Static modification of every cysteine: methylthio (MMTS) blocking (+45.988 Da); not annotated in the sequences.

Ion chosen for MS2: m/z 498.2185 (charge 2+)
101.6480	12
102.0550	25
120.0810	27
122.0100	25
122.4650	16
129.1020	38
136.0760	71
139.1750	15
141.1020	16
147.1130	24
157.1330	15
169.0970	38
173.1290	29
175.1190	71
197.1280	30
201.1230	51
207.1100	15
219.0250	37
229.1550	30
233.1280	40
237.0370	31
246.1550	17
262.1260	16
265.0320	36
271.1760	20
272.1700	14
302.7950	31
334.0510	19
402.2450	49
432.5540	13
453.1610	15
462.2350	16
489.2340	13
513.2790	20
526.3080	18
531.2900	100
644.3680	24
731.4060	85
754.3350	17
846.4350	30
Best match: CDSLENLR, confident, 99%
Modified residues: only the fixed ones | Formula: C38H66N12O15S2 | Monoisotopic mass: 994.4212 Da | Precursor error: +1.3 ppm | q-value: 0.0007 | From protein: Ectonucleotide pyrophosphatase/phosphodiesterase family member 1 (ENPP1, P22413) | Organism: Homo sapiens | Precursor neutral mass: 994.422 Da | Order taken from the database: N6-L7
Labelled peaks: 175.1190 is y1, 402.2450 is y3, 531.2900 is y4, 644.3680 is y5, 731.4060 is y6, 846.4350 is y7, 265.0320 is b2, 271.1760 is y2-NH3, 513.2790 is y4-H2O, 334.0510 is b3-H2O, 122.0100 is a1, 237.0370 is a2, 173.1290 is int SL-CO, 201.1230 is int SL, 102.0550 is Imm-E

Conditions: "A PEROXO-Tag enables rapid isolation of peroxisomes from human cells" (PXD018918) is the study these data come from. This one is from Homo sapiens. Sample details: strain: HEK293T; material: whole-cell lysate; extract: none (whole-cell digest); pool: Control-PEROXO and HA-PEROXO cells combined, high pH fractionated. Peptides were generated by digestion with trypsin. Tandem mass spectra were obtained on Q Exactive HF-X.